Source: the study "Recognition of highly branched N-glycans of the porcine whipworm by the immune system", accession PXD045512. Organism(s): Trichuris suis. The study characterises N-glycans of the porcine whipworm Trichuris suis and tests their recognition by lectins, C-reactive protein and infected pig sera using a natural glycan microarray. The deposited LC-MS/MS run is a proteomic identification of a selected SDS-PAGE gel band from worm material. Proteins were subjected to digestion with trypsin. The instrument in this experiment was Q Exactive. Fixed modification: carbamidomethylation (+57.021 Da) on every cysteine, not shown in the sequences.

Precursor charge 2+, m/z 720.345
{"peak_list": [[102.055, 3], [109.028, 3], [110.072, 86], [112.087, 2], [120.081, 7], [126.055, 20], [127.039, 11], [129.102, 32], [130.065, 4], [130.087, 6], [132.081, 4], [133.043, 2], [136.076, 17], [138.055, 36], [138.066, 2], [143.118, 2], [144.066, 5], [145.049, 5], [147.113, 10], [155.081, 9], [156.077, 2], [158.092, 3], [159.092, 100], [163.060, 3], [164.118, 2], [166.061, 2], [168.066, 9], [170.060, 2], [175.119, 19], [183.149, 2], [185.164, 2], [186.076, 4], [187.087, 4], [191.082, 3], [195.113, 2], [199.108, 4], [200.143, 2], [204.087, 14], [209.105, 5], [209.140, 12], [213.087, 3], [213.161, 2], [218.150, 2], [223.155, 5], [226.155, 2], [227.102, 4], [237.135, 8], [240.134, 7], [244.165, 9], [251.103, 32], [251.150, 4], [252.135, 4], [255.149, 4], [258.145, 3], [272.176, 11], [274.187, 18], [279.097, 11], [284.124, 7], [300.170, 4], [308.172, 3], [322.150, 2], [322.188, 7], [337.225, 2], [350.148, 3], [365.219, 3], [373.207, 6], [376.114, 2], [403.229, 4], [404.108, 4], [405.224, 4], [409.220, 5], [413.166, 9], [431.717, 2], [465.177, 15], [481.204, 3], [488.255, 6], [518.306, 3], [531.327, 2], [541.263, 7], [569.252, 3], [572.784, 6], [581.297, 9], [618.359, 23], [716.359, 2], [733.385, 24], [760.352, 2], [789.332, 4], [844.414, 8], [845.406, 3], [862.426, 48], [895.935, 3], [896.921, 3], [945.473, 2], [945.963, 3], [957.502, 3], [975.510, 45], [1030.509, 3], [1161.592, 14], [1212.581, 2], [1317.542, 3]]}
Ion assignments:
imm E	102.055
imm R-NH3	112.087
imm Y	136.076
y1-NH3	158.092
imm W	159.092
y1	175.119
int KE-H2O	240.134
a2	251.103
int KE	258.145
int WL-CO	272.176
y2	274.187
b2	279.097
int WL	300.170
int YW	350.148
y3	403.229
y7++	431.717
b3	465.177
y8++	488.255
y4	531.327
y9-NH3++	572.784
y9++	581.297
y5	618.359
y6-NH3	716.359
y6	733.385
y7-H2O	844.414
y7-NH3	845.406
y7	862.426
y8-H2O	957.502
y8	975.510
y9	1161.592
Sequence: DYWLEDSKEVR
Match probability: 0.99
Lower-ranked matches: none in contention
Mods: none | Formula: C64H94N16O22 | Calculated mass: 1438.6729 Da | Matched intensity: 49% | Source protein: phosphoenolpyruvate carboxykinase (GTP) (M513_02015, A0A085MIT4) | Protein positions: 616-626 | Taxon: Trichuris suis | Residues whose order the peaks leave open: D1-Y2
Apparently also in the isolation window: HVEDHCHVHPDADGYRPPVATPPGIHIPEKCGYCSFR (6+, m/z 718.83): b2 237.135, y2 322.188, y3 409.220, b4 481.204, y4 569.252, y6 789.332